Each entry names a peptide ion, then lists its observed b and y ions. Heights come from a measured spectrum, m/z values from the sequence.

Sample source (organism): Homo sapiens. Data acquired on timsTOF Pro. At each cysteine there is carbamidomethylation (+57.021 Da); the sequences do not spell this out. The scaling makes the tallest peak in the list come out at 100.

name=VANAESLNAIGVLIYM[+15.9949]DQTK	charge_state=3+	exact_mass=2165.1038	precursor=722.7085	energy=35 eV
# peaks
• 285.1557  55.1 "b3"
• 376.2191  83.7 "y3"
• 485.2354  53.1 "b5"
• 491.2460  60.2 "y4"
• 514.2601  74.5 "y8 2+"
• 572.2675  61.2 "b6"
• 638.2814  100.0 "y5"
• 648.8470  28.6 "y11 2+"
• 741.3871  10.2 "y13 2+"
• 799.3945  22.4 "b8"
• 801.3447  45.9 "y6"
• 870.4316  37.7 "b9"
• 914.4288  73.5 "y7"
• 1027.5128  44.9 "y8"
• 1040.5371  49.0 "b11"
• 1139.6055  24.5 "b12"
• 1183.6028  36.7 "y10"
$$$$

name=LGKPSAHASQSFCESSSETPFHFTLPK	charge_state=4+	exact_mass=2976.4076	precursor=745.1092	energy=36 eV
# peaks
• 244.1656  87.4 "y2"
• 299.2078  49.6 "b3"
• 346.1979  85.8 "b7 2+"
• 357.2496  52.0 "y3"
• 371.7159  54.3 "y6 2+"
• 381.7165  65.3 "b8 2+"
• 396.2605  35.4 "b4"
• 425.2325  35.4 "b9 2+"
• 445.2502  63.0 "y7 2+"
• 458.2973  52.7 "y4"
• 483.2926  9.4 "b5"
• 489.2618  100.0 "b10 2+"
• 493.7766  68.5 "y8 2+"
• 532.7778  52.0 "b11 2+"
• 544.3004  63.0 "y9 2+"
• 554.3297  27.6 "b6"
• 605.3657  48.8 "y5"
• 606.3120  38.6 "b12 2+"
• 652.3377  47.2 "y11 2+"
• 686.3273  43.3 "b13 2+"
• 691.3886  58.3 "b7"
• 695.8537  47.2 "y12 2+"
• 739.3698  38.6 "y13 2+"
• 742.4246  48.0 "y6"
• 750.8486  74.8 "b14 2+"
• 762.4257  72.5 "b8"
• 794.3646  68.5 "b15 2+"
• 803.8910  53.6 "y14 2+"
• 837.8807  44.9 "b16 2+"
• 849.4577  41.7 "b9"
• 883.9064  82.7 "y15 2+"
• 889.4930  71.6 "y7"
• 945.9180  54.3 "b18 2+"
• 957.4406  28.3 "y16 2+"
• 977.5163  26.0 "b10"
• 986.5458  70.8 "y8"
• 996.4418  46.5 "b19 2+"
• 1000.9565  35.4 "y17 2+"
• 1064.5483  39.4 "b11"
• 1087.5935  64.6 "y9"
• 1108.5018  31.5 "y19 2+"
• 1144.0204  34.6 "y20 2+"
• 1211.6167  32.3 "b12"
• 1216.6361  31.5 "y10"
• 1390.7002  17.3 "y12"
• 1606.7748  22.8 "y14"
$$$$

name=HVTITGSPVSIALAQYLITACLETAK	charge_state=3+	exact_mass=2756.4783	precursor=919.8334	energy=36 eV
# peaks
• 546.8060  53.6 "b11 2+"
• 582.3246  10.3 "b12 2+"
• 609.3355  39.2 "b6"
• 638.8666  66.0 "b13 2+"
• 674.3852  46.4 "b14 2+"
• 696.3675  77.3 "b7"
• 705.8685  64.9 "y12 2+"
• 721.3549  75.2 "y6"
• 738.4145  100.0 "b15 2+"
• 741.3871  58.7 "y13 2+"
• 792.3920  75.2 "y7"
• 819.9461  58.7 "b16 2+"
• 876.4882  44.3 "b17 2+"
• 893.4397  27.8 "y8"
• 933.5057  66.0 "y17 2+"
• 983.5540  44.3 "b19 2+"
• 1006.5237  39.2 "y9"
• 1092.6047  61.9 "b11"
• 1119.6078  26.8 "y10"
• 1163.6418  44.3 "b12"
• 1282.6711  56.7 "y11"
• 1410.7297  11.3 "y12"
$$$$